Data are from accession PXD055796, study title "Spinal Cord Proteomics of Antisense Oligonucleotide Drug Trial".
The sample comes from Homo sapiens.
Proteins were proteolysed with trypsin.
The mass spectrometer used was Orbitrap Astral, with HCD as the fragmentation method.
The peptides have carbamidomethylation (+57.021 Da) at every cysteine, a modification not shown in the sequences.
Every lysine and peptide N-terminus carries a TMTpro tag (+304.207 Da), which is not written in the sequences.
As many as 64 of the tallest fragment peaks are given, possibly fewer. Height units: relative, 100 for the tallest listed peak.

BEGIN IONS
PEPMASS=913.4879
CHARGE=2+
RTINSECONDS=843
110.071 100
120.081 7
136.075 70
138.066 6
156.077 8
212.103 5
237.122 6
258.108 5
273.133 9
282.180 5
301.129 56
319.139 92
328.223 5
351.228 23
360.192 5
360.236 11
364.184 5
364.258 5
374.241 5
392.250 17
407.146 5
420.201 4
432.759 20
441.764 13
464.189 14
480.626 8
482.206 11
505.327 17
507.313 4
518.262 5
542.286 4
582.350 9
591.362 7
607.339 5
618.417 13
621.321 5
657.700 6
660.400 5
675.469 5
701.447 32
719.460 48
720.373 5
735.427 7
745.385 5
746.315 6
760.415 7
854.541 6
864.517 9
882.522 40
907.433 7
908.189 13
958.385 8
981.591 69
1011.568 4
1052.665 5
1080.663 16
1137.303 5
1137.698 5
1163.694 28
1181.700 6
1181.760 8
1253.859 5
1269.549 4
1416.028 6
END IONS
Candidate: SIITYVVTYYHY
P(correct): 0.99
Also possible: none close
Modifications: only the fixed ones; Molecular formula: C83[13C]7H129N15[15N]2O23; Theoretical neutral mass: 1824.9623 Da; Precursor error: -0.6 ppm; Share of listed intensity explained: 69%; Cleavages seen: 10 of 11; Precursor neutral mass: 1824.961 Da; Specificity: one end was not made by the enzyme
Ion assignments:
110.071 H immonium
136.075 Y immonium
301.129 y2-H2O
319.139 y2
328.223 internal IIT
364.184 internal TYV
364.258 a1
392.250 b1
464.189 y3-H2O
482.206 y3
505.327 b2
618.417 b3
701.447 b4-H2O
719.460 b4
746.315 y5
864.517 b5-H2O
882.522 b5
981.591 b6
1052.665 a7
1080.663 b7
1163.694 b8-H2O
1181.700 b8